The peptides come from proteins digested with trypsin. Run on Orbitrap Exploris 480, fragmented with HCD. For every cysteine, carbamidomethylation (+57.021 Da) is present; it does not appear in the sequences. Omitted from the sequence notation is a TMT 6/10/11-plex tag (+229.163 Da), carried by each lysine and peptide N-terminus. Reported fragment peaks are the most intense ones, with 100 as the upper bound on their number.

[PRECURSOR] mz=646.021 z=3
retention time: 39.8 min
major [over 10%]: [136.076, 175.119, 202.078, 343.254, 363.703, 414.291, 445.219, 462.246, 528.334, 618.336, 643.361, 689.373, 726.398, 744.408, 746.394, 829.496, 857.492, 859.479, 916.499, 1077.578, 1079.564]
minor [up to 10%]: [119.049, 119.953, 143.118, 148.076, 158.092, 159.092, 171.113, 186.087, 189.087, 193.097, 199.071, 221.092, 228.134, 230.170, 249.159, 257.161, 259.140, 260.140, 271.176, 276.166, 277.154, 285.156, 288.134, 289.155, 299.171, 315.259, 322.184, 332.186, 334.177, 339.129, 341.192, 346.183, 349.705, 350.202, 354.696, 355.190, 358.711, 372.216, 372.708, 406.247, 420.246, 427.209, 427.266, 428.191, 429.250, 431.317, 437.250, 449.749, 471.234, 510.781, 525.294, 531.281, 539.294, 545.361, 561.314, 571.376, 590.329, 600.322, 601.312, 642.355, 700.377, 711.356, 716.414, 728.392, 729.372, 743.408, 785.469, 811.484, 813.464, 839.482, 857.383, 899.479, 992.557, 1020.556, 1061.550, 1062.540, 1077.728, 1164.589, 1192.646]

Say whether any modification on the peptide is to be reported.
The answer is no.

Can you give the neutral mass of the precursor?
1935.041 Da; that is (m/z − 1.00728) times 3.

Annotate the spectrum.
[(136.076, "imm(Y)"), (143.118, "internal GL-CO"), (158.092, "y1-NH3"), (159.092, "imm(W)"), (171.113, "internal GL"), (175.119, "y1"), (186.087, "internal AN"), (193.097, "internal YG-CO"), (221.092, "internal YG"), (228.134, "internal GLG"), (230.170, "whole tag"), (249.159, "internal IY-CO"), (259.140, "y2-NH3"), (260.140, "internal WT-CO"), (276.166, "y2"), (277.154, "internal IY"), (285.156, "internal GAGV"), (288.134, "internal WT"), (299.171, "internal GLGA"), (315.259, "a1"), (334.177, "internal IYG"), (343.254, "b1"), (414.291, "b2"), (445.219, "y3-NH3"), (449.749, "y9-H2O++"), (462.246, "y3"), (528.334, "b3"), (531.281, "y10-H2O++"), (561.314, "y4"), (600.322, "y5-H2O"), (601.312, "y5-NH3"), (618.336, "y5"), (643.361, "b4"), (689.373, "y6"), (716.414, "a5"), (726.398, "b5-H2O"), (729.372, "y7-NH3"), (744.408, "b5"), (746.394, "y7"), (829.496, "a6"), (839.482, "b6-H2O"), (857.492, "b6"), (859.479, "y8"), (899.479, "y9-NH3"), (916.499, "y9"), (992.557, "a7"), (1020.556, "b7"), (1061.550, "y10-H2O"), (1062.540, "y10-NH3"), (1077.578, "b8"), (1079.564, "y10"), (1192.646, "y11")]

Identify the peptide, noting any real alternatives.
IANDTIYGLGAGVWTR
How sure: near certain

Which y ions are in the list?
y1, y2, y3, y4, y5, y6, y7, y8, y9, y10 and y11.

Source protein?
Aldehyde dehydrogenase (EG352_09525, A0AAD0YZX3, Chryseobacterium indologenes), residues 425 to 440 (shared; other genes: 5).

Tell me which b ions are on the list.
b1, b2, b3, b4, b5, b6, b7 and b8.